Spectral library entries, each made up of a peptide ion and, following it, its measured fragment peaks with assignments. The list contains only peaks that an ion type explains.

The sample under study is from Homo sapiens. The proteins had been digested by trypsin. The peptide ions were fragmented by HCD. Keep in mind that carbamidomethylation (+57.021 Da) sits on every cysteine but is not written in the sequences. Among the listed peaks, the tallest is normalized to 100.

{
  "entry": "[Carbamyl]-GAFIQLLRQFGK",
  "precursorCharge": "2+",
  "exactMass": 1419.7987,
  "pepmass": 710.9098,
  "mzs": [120.081, 319.140, 989.591, 861.529, 432.224, 748.447, 1102.677, 129.103, 291.144, 972.561, 635.357, 172.072, 204.135, 147.113, 551.841, 495.299, 942.556, 625.374, 101.072, 673.366, 130.087, 351.203, 1085.646, 389.220, 702.392, 1217.678],
  "intensities": [100, 76, 62, 37, 27, 26, 25, 24, 24, 23, 19, 17, 16, 14, 13, 6, 6, 6, 6, 6, 6, 6, 5, 5, 5, 5],
  "annotation": ["imm F", "b3", "y8", "y7", "b4", "y6", "y9", "y1-H2O", "a3", "y8-NH3", "y5", "b2", "y2", "y1", "y9²⁺", "y8²⁺", "b8", "y10²⁺", "imm Q", "b6", "y1-NH3", "y3", "y9-NH3", "internal FIQ", "p-NH3²⁺", "b10"]
}
Probability: 0.99